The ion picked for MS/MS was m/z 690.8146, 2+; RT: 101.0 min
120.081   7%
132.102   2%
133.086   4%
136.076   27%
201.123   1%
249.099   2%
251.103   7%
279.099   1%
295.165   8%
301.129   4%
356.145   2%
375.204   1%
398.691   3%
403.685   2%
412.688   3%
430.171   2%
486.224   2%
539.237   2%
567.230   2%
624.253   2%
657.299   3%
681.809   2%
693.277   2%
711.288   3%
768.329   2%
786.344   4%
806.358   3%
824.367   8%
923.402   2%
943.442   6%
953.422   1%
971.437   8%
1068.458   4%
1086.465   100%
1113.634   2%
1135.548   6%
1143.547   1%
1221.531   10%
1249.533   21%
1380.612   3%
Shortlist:
1. YHEHGSLFDYL (prob. 0.99)
PTMs: none
Elemental formula: C65H85N15O19
Mass error: +0.0 ppm
Share of listed intensity explained: 88%
Backbone bonds with an ion: 9 of 10
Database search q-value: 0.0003
Order taken from the database: Y1-H2
Explained peaks: 1086.465 [b9] | 136.076 [Y immonium] | 1249.533 [b10] | 1221.531 [a10] | 295.165 [y2] | 971.437 [b8] | 824.367 [b7] | 120.081 [F immonium] | 251.103 [int DY-CO] | 943.442 [a8] | 301.129 [b2] | 1068.458 [b9-H2O] | 806.358 [b7-H2O] | 412.688 [b7 2+] | 711.288 [b6] | 486.224 [b8 2+] | 681.809 [prec-H2O 2+] | 624.253 [b5] | 132.102 [y1] | 693.277 [b6-H2O] | 567.230 [b4] | 430.171 [b3] | 539.237 [a4] | 403.685 [b7-H2O 2+] | 356.145 [b6 2+] | 201.123 [int SL] | 953.422 [b8-H2O] | 279.099 [int DY]

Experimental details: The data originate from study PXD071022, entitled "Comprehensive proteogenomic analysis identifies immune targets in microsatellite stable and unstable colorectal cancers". Organism: Homo sapiens. The sample: material: primary tumor tissue (colon); clinical group: colorectal adenocarcinoma; extract: HLA class I peptides (W6/32 immunoprecipitation). No protease was added before measurement. Data acquired on Orbitrap Ascend.